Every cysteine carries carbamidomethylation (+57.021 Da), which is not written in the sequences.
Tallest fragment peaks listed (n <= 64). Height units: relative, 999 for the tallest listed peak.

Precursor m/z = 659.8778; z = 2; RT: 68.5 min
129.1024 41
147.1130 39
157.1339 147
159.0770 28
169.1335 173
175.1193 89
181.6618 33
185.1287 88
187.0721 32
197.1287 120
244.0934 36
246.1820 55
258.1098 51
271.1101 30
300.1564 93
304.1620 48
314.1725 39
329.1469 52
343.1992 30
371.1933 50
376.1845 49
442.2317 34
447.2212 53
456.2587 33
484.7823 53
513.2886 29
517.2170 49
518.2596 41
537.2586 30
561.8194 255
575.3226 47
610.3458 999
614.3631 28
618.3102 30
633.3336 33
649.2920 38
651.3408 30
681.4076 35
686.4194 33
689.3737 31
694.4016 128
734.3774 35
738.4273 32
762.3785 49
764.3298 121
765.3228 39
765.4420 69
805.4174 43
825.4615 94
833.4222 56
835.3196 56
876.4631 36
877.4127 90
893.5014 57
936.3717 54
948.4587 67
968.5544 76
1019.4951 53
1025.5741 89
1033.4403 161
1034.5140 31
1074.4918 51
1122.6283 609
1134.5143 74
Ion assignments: {"175.1193": "y1 +R", "686.4194": "y6", "968.5544": "y9 +PGQ", "484.7823": "y9^2", "1025.5741": "y10 +G", "513.2886": "y10^2", "1122.6283": "y11 +P", "561.8194": "y11^2", "610.3458": "y12^2 +P", "197.1287": "b2 +VP", "633.3336": "b7", "169.1335": "a2", "300.1564": "int EVA", "371.1933": "int QIE"}
Best hit: VPPGPGQIEVAVR
Estimated probability: 99%
Next best: none
Modifications: none | Elemental formula: C59H99N17O17 | Precursor mass error: +0.4 ppm | Bond coverage: 6 of 12 | Taxon: Mycobacterium tuberculosis | Neutral mass: 1317.741 Da | Stretches of unproven order: P5-Q7, I8-V12

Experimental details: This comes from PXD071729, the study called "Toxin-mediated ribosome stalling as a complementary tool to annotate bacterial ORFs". The biological source of the sample is Mycobacterium tuberculosis H37Rv. Digested with trypsin. The instrument used was Orbitrap Eclipse.